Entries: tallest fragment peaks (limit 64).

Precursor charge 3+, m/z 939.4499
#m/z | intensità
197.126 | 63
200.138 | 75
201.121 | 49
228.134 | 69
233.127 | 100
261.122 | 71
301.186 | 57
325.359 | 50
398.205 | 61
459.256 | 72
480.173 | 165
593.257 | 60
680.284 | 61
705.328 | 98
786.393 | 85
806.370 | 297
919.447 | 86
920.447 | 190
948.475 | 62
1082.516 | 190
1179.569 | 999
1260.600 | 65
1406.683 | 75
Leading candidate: AKC(triox)ELSSSVQTDINLPYLTMDASGPK, probability 35%
Measured neutral mass: 2815.328 Da
Fragment matches: 200.14 [b2], 201.12 [int LS], 228.13 [int VQ], 233.13 [int PY-CO], 261.12 [int PY], 301.19 [y3], 459.26 [y5], 480.17 [b4], 593.26 [b5], 680.28 [b6], 705.33 [y7], 806.37 [y8], 919.45 [y9], 1082.52 [y10], 1179.57 [y11], 1406.68 [y13]

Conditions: This sample is of Mus musculus origin. Proteins were digested with trypsin. Fragmentation was carried out by HCD, with Q Exactive as the instrument.